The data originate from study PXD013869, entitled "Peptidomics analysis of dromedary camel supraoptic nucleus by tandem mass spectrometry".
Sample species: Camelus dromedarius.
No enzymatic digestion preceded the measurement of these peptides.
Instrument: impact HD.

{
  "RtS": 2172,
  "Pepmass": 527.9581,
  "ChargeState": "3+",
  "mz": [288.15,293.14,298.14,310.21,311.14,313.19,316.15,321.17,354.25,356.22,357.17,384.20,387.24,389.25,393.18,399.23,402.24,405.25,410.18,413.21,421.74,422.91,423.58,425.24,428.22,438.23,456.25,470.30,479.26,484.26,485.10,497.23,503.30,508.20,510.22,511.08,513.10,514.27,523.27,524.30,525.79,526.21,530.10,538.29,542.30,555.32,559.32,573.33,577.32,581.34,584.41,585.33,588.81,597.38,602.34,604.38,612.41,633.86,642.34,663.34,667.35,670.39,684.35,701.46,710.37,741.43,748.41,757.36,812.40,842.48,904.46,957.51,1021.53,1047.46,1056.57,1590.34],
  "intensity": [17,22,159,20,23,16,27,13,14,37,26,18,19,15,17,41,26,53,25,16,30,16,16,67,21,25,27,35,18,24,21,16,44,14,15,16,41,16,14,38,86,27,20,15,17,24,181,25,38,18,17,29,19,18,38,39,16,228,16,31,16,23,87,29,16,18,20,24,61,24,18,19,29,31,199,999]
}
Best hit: DSIPLVDTHSKRTL
P(correct): 99%
Theoretical neutral mass: 1580.8522 Da
Mass error: +0.2 ppm
Backbone bonds with an ion: 8 of 13
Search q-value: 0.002
Protein match: Vimentin (Vimentin, A0A5N4C4L0)
Protein positions: 422-435
Protein's organism: Camelus dromedarius
Stretches of unproven order: D1-I3, S10-K11, R12-L14
Fragment ions: [(389.25, "y(3)"), (604.38, "y(5)"), (741.43, "y(6)"), (842.48, "y(7)"), (421.74, "y(7)++"), (957.51, "y(8)"), (479.26, "y(8)++"), (1056.57, "y(9)"), (585.33, "y(10)++"), (633.86, "y(11)++"), (422.91, "y(11)+++"), (316.15, "b(3)"), (413.21, "b(4)"), (298.14, "b(3)-H2O"), (588.81, "b(11)-NH3++"), (288.15, "a(3)"), (310.21, "PLV internal"), (425.24, "PLVD internal"), (663.34, "PLVDTH internal")]